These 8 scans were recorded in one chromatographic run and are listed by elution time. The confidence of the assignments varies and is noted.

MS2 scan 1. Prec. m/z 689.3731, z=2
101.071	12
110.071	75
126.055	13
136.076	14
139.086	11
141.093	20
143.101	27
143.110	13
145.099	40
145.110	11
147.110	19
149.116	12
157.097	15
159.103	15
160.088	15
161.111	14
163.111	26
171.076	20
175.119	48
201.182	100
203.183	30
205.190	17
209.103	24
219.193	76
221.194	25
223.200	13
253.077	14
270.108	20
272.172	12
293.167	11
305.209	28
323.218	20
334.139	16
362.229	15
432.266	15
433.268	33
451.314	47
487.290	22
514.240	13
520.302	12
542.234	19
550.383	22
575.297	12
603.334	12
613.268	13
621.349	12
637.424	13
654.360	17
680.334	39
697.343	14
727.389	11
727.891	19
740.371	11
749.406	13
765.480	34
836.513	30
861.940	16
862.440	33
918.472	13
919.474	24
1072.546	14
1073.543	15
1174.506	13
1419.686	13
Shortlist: {"DAFAHAGASVK(+304.21)": "firm"}
Mass error: -2.8 ppm
Annotation:
  451.314 y1
  550.383 y2
  637.424 y3
  765.480 y5
  836.513 y6
  487.290 y7^2+
  334.139 b3
  542.234 b5
  613.268 b6
  514.240 a5
  110.071 imm(H)

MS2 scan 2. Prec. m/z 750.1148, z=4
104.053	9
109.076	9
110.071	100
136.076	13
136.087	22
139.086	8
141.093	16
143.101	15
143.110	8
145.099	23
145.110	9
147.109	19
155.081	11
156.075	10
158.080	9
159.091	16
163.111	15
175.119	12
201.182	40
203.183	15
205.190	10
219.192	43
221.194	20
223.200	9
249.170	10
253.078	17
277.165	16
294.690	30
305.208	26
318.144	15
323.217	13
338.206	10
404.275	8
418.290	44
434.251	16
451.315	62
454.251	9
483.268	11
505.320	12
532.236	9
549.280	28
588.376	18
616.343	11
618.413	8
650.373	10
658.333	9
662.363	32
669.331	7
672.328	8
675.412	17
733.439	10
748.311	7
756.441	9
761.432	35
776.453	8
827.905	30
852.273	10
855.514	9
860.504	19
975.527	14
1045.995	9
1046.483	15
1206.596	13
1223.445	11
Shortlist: {"(+304.21)-EDLVVN(+0.98)C(+57.02)AHPGYVDTDMTSHK(+304.21)": "firm"}
Mass error: -5.6 ppm
Annotation:
  451.315 y1
  588.376 y2
  294.690 y2^2+
  675.412 y3
  338.206 y3^2+
  776.453 y4
  454.251 y5^2+
  669.331 y9^2+
  827.905 y12^2+
  434.251 b1
  549.280 b2
  662.363 b3
  761.432 b4
  860.504 b5
  975.527 b6
  1206.596 b8
  672.328 b9^2+
  1045.995 b16^2+
  733.439 a4
  155.081 internal-PG
  318.144 internal-PGY
  532.236 internal-PGYVD
  104.053 imm(M)
  110.071 imm(H)
  136.076 imm(Y)

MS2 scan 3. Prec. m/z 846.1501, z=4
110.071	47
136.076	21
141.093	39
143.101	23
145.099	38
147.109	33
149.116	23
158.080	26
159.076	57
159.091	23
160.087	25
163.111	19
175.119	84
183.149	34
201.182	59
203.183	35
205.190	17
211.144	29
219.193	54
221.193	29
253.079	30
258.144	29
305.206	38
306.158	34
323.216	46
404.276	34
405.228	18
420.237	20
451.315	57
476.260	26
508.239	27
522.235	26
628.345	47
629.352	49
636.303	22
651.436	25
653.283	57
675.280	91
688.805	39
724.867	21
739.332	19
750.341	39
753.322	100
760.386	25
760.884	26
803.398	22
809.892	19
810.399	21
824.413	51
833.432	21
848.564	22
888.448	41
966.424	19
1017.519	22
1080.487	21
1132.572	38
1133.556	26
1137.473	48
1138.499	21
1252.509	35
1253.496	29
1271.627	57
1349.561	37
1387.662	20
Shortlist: {"(+304.21)-TGVPLWYHC(+57.02)TSVAQQPN(+0.98)GGGSENC(+57.02)AVMR": "good"}
Mass error: +2.1 ppm
Annotation:
  175.119 y1
  306.158 y2
  405.228 y3
  476.260 y4
  636.303 y5
  750.341 y6
  966.424 y8
  1137.473 y11
  1252.509 y12
  1349.561 y13
  675.280 y13^2+
  760.386 b10^2+
  258.144 internal-SVA
  110.071 imm(H)
  136.076 imm(Y)
  159.091 imm(W)
  760.884 b10^2+ M+1

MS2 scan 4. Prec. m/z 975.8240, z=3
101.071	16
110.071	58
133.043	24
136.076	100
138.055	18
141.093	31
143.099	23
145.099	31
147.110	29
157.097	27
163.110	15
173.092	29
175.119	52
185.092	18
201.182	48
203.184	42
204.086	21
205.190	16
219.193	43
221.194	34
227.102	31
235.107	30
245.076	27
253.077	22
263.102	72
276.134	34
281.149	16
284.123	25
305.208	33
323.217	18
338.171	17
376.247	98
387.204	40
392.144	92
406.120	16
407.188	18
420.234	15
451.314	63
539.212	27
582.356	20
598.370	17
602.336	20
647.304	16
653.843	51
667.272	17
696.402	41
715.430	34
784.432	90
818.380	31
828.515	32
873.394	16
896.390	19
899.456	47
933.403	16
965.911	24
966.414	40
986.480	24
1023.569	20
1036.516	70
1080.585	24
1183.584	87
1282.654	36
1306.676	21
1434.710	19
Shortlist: {"(+304.21)-APELITSC(+57.02)EEPSPEGPMVNMK(+304.21) via the M+1 peak": "firm"}
Annotation:
  451.314 y1
  582.356 y2
  696.402 y3
  1023.569 y6
  1080.585 y7
  1306.676 y9
  653.843 y9^2+
  376.247 b1
  602.336 b3
  715.430 b4
  828.515 b5
  1434.710 b10
  284.123 internal-PEG
  133.043 imm(C(cam))

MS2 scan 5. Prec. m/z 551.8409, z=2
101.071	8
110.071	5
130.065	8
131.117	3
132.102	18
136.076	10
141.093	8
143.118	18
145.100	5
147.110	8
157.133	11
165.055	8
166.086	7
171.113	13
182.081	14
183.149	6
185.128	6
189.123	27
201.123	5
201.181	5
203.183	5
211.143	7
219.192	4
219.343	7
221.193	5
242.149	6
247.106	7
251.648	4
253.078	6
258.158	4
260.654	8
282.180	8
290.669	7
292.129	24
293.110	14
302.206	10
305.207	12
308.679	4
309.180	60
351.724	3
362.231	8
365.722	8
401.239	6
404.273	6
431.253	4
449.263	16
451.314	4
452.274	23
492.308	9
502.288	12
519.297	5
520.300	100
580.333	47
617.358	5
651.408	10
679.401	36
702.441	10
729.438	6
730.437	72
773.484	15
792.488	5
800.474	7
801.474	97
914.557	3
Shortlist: {"(+304.21)-GSAPLAIGL": "firm"}
Mass error: -2.6 ppm
Annotation:
  132.102 y1
  189.123 y2
  302.206 y3
  362.231 b1
  449.263 b2
  520.300 b3
  617.358 b4
  730.437 b5
  801.474 b6
  914.557 b7
  171.113 y2-H2O
  431.253 b2-H2O
  502.288 b3-H2O
  492.308 a3
  702.441 a5
  773.484 a6
  157.133 internal-LA-CO
  183.149 internal-PL-CO
  185.128 internal-LA
  211.143 internal-PL
  242.149 internal-AIG
  282.180 internal-APL

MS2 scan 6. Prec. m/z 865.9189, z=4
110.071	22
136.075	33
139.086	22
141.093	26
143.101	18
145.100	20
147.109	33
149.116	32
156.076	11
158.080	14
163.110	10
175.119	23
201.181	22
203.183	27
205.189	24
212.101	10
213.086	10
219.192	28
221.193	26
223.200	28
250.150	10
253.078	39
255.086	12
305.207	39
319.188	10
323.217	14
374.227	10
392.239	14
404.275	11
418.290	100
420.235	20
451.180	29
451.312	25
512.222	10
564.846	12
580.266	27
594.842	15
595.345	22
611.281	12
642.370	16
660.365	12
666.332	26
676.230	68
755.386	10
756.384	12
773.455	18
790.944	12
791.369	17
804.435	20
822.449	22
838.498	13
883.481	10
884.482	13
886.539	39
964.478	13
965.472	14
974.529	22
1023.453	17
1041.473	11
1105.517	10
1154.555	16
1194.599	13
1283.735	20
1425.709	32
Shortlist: {"(+304.21)-DC(+57.02)PGGYSLVGDQC(+57.02)LMFVNHLNLPHGEAR": "fair"}
Annotation:
  175.119 y1
  666.332 y6
  420.235 b1
  580.266 b2
  791.369 b5
  1041.473 b7
  1154.555 b8
  1023.453 b7-H2O
  392.239 a1
  110.071 imm(H)
  136.075 imm(Y)

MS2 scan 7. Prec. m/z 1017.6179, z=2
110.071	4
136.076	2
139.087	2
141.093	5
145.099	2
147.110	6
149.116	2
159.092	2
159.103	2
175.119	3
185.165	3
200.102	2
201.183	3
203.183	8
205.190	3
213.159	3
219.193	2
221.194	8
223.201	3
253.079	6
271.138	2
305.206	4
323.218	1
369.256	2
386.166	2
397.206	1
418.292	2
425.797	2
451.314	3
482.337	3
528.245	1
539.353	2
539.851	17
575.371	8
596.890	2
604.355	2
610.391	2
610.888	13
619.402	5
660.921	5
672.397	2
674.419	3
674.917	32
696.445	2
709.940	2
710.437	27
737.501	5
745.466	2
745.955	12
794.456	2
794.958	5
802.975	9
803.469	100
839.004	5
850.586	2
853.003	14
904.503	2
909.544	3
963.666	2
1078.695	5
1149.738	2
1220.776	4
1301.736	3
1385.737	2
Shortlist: {"(+304.21)-K(+304.21)LLDAAQAADVLVV": "firm"}
Mass error: -6.6 ppm
Annotation:
  737.501 b1
  850.586 b2
  963.666 b3
  1078.695 b4
  1149.738 b5
  1220.776 b6
  674.917 b7^2+
  710.437 b8^2+
  745.955 b9^2+
  803.469 b10^2+
  853.003 b11^2+
  909.544 b12^2+
  794.456 b10-H2O^2+
  794.958 b10-NH3^2+
  185.165 internal-VL-CO
  200.102 internal-AQ
  213.159 internal-VL
  271.138 internal-AAQ
  386.166 internal-DAAQ

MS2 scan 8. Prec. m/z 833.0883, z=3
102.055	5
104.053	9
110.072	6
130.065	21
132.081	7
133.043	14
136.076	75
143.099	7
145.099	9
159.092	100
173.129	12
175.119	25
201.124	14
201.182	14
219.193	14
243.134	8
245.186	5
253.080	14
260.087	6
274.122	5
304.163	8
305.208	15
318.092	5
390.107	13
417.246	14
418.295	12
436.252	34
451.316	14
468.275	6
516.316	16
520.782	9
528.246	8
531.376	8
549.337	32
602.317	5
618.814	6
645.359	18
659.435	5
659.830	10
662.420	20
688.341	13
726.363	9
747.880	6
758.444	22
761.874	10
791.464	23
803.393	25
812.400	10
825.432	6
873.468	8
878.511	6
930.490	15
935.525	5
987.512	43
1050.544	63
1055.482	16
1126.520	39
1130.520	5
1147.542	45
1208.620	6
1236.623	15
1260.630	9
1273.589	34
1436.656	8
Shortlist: {"(+304.21)-MILESGDWLC(+57.02)GGDIEVLER via the M+1 peak": "firm"}
Annotation:
  175.119 y1
  304.163 y2
  417.246 y3
  516.316 y4
  645.359 y5
  758.444 y6
  873.468 y7
  930.490 y8
  987.512 y9
  1147.542 y10
  1260.630 y11
  436.252 b1
  549.337 b2
  662.420 b3
  791.464 b4
  935.525 b6
  1050.544 b7
  1236.623 b8
  1130.520 y10-NH3
  243.134 internal-LE
  260.087 internal-SGD
  274.122 internal-LC(+57.02)
  390.107 internal-C(+57.02)GGD
  102.055 imm(E)
  104.053 imm(M)
  133.043 imm(C(cam))
  159.092 imm(W)

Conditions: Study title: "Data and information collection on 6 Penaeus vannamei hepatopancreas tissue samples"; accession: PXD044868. The sample was sourced from Penaeus vannamei. Hepatopancreas protein extraction, iTRAQ labelling of pooled subgroups (3 per group), LC-MS/MS on a Q Exactive HF. Sample details: material: hepatopancreas; treatment: white spot syndrome virus infection; time: 12 h post infection. The digesting enzyme was trypsin. Instrument | Q Exactive HF.